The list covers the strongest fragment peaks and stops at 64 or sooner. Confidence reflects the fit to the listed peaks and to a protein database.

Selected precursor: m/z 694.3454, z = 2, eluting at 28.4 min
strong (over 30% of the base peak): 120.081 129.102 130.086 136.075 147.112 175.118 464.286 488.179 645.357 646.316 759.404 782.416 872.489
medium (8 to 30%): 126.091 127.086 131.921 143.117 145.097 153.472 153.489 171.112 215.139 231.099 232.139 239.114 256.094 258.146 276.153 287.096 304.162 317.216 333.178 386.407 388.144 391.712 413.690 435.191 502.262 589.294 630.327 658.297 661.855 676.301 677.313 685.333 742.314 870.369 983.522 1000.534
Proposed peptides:
* DGNTQILGSPTER: secure
Elemental formula: C56H94N18O23; Mass error: +1.7 ppm; Matched intensity: 32%; Backbone bonds with an ion: 9 of 12
Labelled peaks:
759.404 y7
175.118 y1
646.316 y6
872.489 y8
502.262 y4
287.096 b3
388.144 b4
589.294 y5
1000.534 y9
685.333 prec-18^2
258.146 internal LGS
983.522 y9-17
304.162 y2

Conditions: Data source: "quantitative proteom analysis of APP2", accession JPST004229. The origin of the sample is Arabidopsis thaliana. The study examines how Rubisco large subunit (RbcL) in Arabidopsis is processed at its N-terminus by chloroplast aminopeptidases (MetAP1C, AMPP2) and the acetyltransferase GNAT7. It asks how disrupting this pathway affects Rubisco assembly, stimulation and stability. This dataset is a quantitative proteome analysis related to AMPP2. Digest: trypsin. How were the spectra acquired? On Orbitrap Exploris 480, using HCD.